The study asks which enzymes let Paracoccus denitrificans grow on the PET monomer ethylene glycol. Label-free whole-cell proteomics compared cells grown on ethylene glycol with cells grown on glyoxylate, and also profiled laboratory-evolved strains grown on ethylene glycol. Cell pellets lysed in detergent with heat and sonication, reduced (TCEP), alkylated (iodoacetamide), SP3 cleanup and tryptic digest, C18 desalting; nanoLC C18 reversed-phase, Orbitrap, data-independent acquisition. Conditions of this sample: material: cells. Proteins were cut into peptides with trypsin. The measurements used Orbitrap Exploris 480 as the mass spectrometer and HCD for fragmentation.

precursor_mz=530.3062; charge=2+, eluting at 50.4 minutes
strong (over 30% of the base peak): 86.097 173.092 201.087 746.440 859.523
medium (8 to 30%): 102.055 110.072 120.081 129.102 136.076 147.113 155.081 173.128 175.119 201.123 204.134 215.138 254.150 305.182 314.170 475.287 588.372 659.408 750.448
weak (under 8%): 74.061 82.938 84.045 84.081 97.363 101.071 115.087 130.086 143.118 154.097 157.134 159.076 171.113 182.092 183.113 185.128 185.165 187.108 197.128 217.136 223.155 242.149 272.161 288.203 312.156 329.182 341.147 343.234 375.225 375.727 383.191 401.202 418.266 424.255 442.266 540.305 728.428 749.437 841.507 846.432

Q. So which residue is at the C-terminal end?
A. The residue is lysine (K).

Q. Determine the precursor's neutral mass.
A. With 1.00728 as the proton mass, (m/z − 1.00728) × 2 = 1058.598 Da.

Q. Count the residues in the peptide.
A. 11 amino acid residues.

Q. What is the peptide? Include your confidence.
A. AELSALGLTGK
How sure: 99%

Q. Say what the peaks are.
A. 201.087 (b2); 86.097 (Imm-L/I); 173.092 (a2); 746.440 (y8); 859.523 (y9); 475.287 (y5); 659.408 (y7); 305.182 (y3); 588.372 (y6); 102.055 (Imm-E); 201.123 (internal-LS); 204.134 (y2); 129.102 (y1-18); 314.170 (b3); 147.113 (y1); 254.150 (internal-LSA-18); 215.138 (internal-LT); 173.128 (internal-LS-28); 84.081 (Imm-K-17); 418.266 (y4); 272.161 (internal-LSA); 329.182 (internal-SALG); 143.118 (internal-LG-28); 383.191 (b4-18); 183.113 (internal-LS-18); 728.428 (y8-18); 157.134 (internal-AL-28); 171.113 (internal-LG); 130.086 (y1-17); 197.128 (internal-LT-18); 841.507 (y9-18); 84.045 (Imm-E-18); 401.202 (b4); 185.128 (internal-AL); 187.108 (y2-17); 159.076 (internal-SA); 74.061 (Imm-T); 242.149 (internal-ALG)

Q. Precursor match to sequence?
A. Compared with the calculated m/z (530.3059), the error amounts to +0.6 ppm.

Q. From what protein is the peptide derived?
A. Potassium binding protein Kbp (Pden_2004, A1B3K2), residues 42 to 52.

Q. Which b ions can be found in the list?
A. b2, b3 and b4.